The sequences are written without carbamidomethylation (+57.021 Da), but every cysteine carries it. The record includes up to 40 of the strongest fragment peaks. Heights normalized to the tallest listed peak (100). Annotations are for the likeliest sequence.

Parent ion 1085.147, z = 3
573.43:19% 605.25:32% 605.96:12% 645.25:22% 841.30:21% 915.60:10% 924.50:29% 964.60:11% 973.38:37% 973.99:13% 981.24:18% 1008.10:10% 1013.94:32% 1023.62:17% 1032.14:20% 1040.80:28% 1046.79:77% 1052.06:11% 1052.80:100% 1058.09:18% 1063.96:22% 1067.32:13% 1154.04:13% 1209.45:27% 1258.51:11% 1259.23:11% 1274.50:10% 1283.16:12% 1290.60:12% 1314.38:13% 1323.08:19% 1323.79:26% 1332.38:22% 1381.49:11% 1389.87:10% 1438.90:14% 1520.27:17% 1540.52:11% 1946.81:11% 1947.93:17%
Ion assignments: 841.30 = y7 | 1209.45 = y11 | 605.25 = y11²⁺ | 973.38 = y17²⁺ | 1332.38 = y23²⁺ | 1381.49 = y24²⁺ +V | 1438.90 = y25²⁺ +N | 1520.27 = y26²⁺ +Y | 1540.52 = b27²⁺ | 924.50 = y17-H3PO4²⁺ | 964.60 = y17-H2O²⁺ | 1032.14 = y19-H3PO4²⁺ | 1154.04 = y21-H3PO4²⁺ | 1258.51 = y22-H2O²⁺ | 1283.16 = y23-H3PO4²⁺ | 1323.08 = y23-H2O²⁺ | 1389.87 = y25-H3PO4²⁺ | 573.43 = b5-H2O | 1946.81 = b17-H3PO4 | 1013.94 = y26³⁺ or b17-H2O²⁺ | 1323.79 = b24-H3PO4²⁺ or y23-NH3²⁺ | 1052.80 = precursor-H3PO4³⁺ | 1947.93 = b17-H3PO4 iso1
Peptide candidates:
1. TLYNVEEEDNTPSTHFS(ph)PPSSPSM(ox)VVHR [0.60]
2. TLYNVEEEDNTPSTHFSPPSS(ph)PSM(ox)VVHR [0.10]
3. TLYNVEEEDNTPS(ph)THFSPPSSPSM(ox)VVHR [0.10]
4. other [0.20]
Measured neutral mass: 3252.419 Da

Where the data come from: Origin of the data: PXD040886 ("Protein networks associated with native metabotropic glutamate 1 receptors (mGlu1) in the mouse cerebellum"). Biological source: Mus musculus. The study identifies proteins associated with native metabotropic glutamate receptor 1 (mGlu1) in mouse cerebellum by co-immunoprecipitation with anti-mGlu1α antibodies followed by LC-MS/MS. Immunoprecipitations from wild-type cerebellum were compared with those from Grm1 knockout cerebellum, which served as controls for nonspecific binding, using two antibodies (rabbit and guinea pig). Proteins were proteolysed with trypsin. Mass spectrometer LTQ Orbitrap, fragmentation CID. Fragment tolerance: 0.5 m/z.